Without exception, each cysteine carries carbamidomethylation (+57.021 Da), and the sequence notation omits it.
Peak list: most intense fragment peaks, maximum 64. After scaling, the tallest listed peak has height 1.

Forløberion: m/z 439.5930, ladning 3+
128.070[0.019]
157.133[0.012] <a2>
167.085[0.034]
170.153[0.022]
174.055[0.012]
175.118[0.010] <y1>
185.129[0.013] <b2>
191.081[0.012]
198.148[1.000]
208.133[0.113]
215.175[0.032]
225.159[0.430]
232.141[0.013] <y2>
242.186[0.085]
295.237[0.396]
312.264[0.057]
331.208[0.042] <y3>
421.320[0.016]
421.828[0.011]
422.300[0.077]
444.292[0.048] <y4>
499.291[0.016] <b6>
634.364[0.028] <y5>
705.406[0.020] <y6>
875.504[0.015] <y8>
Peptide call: IASGLGLAW(+3.99)IVGR [weak, 40%]
Measured neutral mass: 1315.757 Da

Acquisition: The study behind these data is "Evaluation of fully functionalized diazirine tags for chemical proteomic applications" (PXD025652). organism=Homo sapiens. Enzyme used for proteolysis: trypsin. The mass spectrometer used was Orbitrap Fusion Lumos, with HCD as the fragmentation method.